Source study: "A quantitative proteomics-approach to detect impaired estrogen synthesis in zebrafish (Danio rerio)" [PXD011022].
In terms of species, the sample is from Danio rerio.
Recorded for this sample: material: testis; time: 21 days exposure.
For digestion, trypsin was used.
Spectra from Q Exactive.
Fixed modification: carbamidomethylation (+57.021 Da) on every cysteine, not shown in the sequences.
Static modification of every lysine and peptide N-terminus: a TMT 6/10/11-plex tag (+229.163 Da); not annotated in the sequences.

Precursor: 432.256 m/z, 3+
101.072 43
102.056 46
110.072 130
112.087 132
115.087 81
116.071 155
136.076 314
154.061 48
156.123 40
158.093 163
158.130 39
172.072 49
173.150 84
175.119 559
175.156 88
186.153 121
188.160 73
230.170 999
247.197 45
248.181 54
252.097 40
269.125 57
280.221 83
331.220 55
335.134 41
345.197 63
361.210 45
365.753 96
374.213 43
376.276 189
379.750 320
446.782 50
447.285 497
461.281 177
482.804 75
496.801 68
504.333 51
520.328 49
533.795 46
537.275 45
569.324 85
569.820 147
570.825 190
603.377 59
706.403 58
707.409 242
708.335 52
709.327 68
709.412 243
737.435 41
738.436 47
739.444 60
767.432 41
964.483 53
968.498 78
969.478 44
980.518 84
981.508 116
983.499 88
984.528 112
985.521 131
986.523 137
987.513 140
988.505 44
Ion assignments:
intact tag: 230.170
y1: 175.119
b3++: 379.750
imm Y: 136.076
b4++: 461.281
y1-NH3: 158.093
imm R-NH3: 112.087
b5++: 496.801
y6: 708.335
y4: 537.275
imm Q: 101.072
y3: 374.213
GNY internal: 335.134
Possible identities:
1) KGNYAQR, 0.99
Modified residues: only the fixed ones; Backbone bonds with an ion: 5 of 6; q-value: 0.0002; Neutral mass: 1293.746 Da; Residues whose order the peaks leave open: G2-N3